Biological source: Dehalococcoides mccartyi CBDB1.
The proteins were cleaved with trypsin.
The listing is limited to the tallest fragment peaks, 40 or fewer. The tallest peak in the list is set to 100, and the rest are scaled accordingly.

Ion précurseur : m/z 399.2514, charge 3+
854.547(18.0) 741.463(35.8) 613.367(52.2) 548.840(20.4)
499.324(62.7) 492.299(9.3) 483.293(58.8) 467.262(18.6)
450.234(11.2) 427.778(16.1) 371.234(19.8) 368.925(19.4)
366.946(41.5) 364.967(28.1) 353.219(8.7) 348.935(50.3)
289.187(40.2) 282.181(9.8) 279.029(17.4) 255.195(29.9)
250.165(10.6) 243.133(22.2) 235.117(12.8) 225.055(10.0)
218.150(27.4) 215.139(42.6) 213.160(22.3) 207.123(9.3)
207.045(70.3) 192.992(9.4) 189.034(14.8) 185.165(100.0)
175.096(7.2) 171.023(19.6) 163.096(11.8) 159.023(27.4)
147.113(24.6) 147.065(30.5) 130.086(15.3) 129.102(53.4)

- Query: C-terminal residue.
  Lysine, symbol K.

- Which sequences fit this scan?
  VIEIKNPLAAK - 99%

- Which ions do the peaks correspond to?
  147.11 y(1), 218.15 y(2), 289.19 y(3), 499.32 y(5), 250.17 y(5)²⁺, 613.37 y(6), 741.46 y(7), 371.23 y(7)²⁺, 854.55 y(8), 427.78 y(8)²⁺, 492.30 y(9)²⁺, 548.84 y(10)²⁺, 213.16 b(2), 129.10 y(1)-H2O, 130.09 y(1)-NH3, 483.29 y(9)-H2O²⁺, 185.17 a(2), 215.14 internal IE-CO, 243.13 internal IE, 282.18 internal PLA, 353.22 internal PLAA

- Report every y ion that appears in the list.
  y1, y2, y3, y5, y6, y7, y8, y9 and y10.

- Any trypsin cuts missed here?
  Number missed: 1, directly after K5.

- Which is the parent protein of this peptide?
  DNA translocase FtsK (ftsK, A0A916NYK7), residues 268 to 278.

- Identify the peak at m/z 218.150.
  Peak m/z 218.150 -> y(2): the last 2 residues (AK), charge 1+.